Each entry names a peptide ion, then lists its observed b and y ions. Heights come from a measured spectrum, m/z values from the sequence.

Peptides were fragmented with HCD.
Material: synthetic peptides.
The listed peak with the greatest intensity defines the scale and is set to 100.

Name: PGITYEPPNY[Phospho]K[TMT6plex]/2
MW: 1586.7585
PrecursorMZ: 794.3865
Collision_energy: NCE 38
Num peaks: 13
155.081 54 b(2)
268.166 29 b(3)
369.213 15 b(4)
376.276 35 y(1)
464.231 43 y(5)^2+
532.277 5 b(5)
619.305 12 y(2)
661.319 7 b(6)
733.348 16 y(3)
758.372 2 b(7)
830.401 43 y(4)
927.454 100 y(5)
1433.692 4 y(9)

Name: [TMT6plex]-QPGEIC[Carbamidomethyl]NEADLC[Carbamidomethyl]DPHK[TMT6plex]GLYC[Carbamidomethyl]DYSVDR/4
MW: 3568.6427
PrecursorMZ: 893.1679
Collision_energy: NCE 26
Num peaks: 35
175.119 8 y(1)
358.229 18 b(1)
476.246 2 y(4)
613.640 100 y(13)^3+
639.310 8 y(5)
641.346 15 b(4)
651.982 3 y(14)^3+
705.326 4 y(15)^3+
743.021 11 y(16)^3+
754.430 20 b(5)
775.045 9 b(16)^3+
781.363 5 y(17)^3+
794.052 4 b(17)^3+
802.901 7 y(11)^2+
805.042 6 y(18)^3+
831.747 7 b(18)^3+
871.430 6 y(12)^2+
886.070 8 y(20)^3+
919.956 33 y(13)^2+
939.414 7 y(21)^3+
977.470 10 y(14)^2+
977.787 8 b(21)^3+
983.435 2 b(15)^2+
1057.485 13 y(15)^2+
1071.481 3 y(25)^3+
1077.431 6 y(8)
1114.027 7 y(16)^2+
1132.518 4 b(25)^3+
1171.541 14 y(17)^2+
1207.059 17 y(18)^2+
1247.536 4 y(10)
1271.581 3 y(19)^2+
1328.602 4 y(20)^2+
1343.610 4 b(10)
1731.752 5 b(13)

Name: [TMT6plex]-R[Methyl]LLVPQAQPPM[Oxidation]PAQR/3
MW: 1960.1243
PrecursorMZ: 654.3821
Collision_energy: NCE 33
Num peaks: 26
175.119 5 y(1)
303.178 1 y(2)
309.655 1 y(5)^2+
313.731 4 b(3)^2+
358.181 12 y(6)^2+
363.265 12 b(4)^2+
406.708 65 y(7)^2+
411.792 10 b(5)^2+
471.267 16 y(4)
475.821 59 b(6)^2+
511.340 53 b(7)^2+
575.369 100 b(8)^2+
618.303 2 y(5)
618.811 4 y(11)^2+
626.455 4 b(3)
715.356 18 y(6)
725.523 29 b(4)
745.939 2 b(11)^2+
812.408 56 y(7)
940.467 4 y(8)
950.635 5 b(6)
1011.504 4 y(9)
1021.672 15 b(7)
1139.563 1 y(10)
1149.731 21 b(8)
1236.615 1 y(11)

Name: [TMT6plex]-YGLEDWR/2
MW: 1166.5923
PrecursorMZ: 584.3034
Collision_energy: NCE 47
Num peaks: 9
175.119 55 y(1)
361.198 100 y(2)
393.234 12 b(1)
450.255 22 b(2)
476.225 2 y(3)
563.339 11 b(3)
692.382 5 b(4)
775.373 1 y(6)
807.409 6 b(5)

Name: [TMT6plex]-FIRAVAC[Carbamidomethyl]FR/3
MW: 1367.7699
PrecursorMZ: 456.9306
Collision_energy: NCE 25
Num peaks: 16
175.119 38 y(1)
277.131 10 y(4)^2+
322.187 12 y(2)
323.716 78 b(3)^2+
326.665 7 y(5)^2+
359.234 14 b(4)^2+
377.239 17 b(1)
408.768 13 b(5)^2+
444.287 29 b(6)^2+
482.218 33 y(3)
496.777 13 y(8)^2+
524.302 85 b(7)^2+
553.255 100 y(4)
597.836 60 b(8)^2+
652.324 33 y(5)
723.361 66 y(6)

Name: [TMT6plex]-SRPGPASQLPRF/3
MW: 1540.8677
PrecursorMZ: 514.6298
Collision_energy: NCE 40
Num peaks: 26
166.086 9 y(1)
210.124 1 y(3)^2+
237.155 12 b(2)^2+
314.192 7 b(4)^2+
317.202 4 b(1)
322.187 3 y(2)
362.719 3 b(5)^2+
398.237 8 b(6)^2+
419.240 26 y(3)
441.753 19 b(7)^2+
473.303 6 b(2)
505.783 100 b(8)^2+
532.324 14 y(4)
535.293 3 y(10)^2+
562.325 35 b(9)^2+
610.851 6 b(10)^2+
613.344 2 y(11)^2+
660.383 10 y(5)
747.415 26 y(6)
818.452 18 y(7)
882.500 3 b(7)
915.505 9 y(8)
972.526 5 y(9)
1010.558 6 b(8)
1069.579 10 y(10)
1123.642 1 b(9)

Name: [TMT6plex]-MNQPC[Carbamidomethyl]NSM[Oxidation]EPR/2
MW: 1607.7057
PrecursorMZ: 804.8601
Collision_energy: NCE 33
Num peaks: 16
175.119 7 y(1)
272.172 100 y(2)
361.211 25 b(1)
401.214 3 y(3)
475.254 20 b(2)
603.312 50 b(3)
635.282 4 y(5)
700.365 2 b(4)
749.325 3 y(6)
860.396 4 b(5)
974.439 6 b(6)
1006.408 19 y(8)
1061.471 7 b(7)
1208.506 3 b(8)
1248.510 5 y(10)
1337.549 12 b(9)

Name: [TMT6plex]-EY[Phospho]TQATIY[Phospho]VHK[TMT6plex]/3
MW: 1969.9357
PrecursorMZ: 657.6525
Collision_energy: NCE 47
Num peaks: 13
257.171 35 y(2)^2+
306.705 2 y(3)^2+
359.213 37 b(1)
376.276 100 y(1)
428.220 5 y(4)^2+
513.335 62 y(2)
602.242 31 b(2)
612.403 14 y(3)
703.290 25 b(3)
831.349 35 b(4)
855.433 4 y(4)
902.386 14 b(5)
1003.434 2 b(6)